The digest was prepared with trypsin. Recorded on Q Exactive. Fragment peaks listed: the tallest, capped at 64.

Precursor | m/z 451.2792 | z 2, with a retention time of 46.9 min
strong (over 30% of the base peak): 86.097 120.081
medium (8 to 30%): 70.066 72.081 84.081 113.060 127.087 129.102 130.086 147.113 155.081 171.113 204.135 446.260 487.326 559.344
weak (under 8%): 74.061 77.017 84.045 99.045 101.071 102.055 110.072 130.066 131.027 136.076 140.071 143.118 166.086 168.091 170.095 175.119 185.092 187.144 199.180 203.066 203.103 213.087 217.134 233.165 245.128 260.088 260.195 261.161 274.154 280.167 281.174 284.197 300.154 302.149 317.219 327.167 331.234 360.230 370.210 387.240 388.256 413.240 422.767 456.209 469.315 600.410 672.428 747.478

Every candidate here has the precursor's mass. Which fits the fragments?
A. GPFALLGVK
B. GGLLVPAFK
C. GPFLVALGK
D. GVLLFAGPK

C fits best.

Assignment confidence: 99%
Fragment ions: 86.10 [Imm-L/I]; 120.08 [Imm-F]; 84.08 [Imm-K-NH3]; 70.07 [Imm-P]; 155.08 [b2]; 127.09 [a2]; 129.10 [y1-H2O]; 147.11 [y1]; 72.08 [Imm-V]; 130.09 [y1-NH3]; 171.11 [internal-VA]; 487.33 [y5]; 204.14 [y2]; 600.41 [y6]; 143.12 [internal-VA-CO]; 317.22 [y3]; 302.15 [b3]; 388.26 [y4]; 747.48 [y7]; 284.20 [internal-LVA]; 217.13 [internal-PF-CO]; 233.17 [internal-FL-CO]; 422.77 [y8++]; 245.13 [internal-PF]; 261.16 [internal-FL]; 274.15 [a3]; 360.23 [internal-FLV]
Looks chimeric with: ETLLDAIK (2+), giving 260.20 [y2]; 331.23 [y3]; 446.26 [y4]; 559.34 [y5]; 672.43 [y6]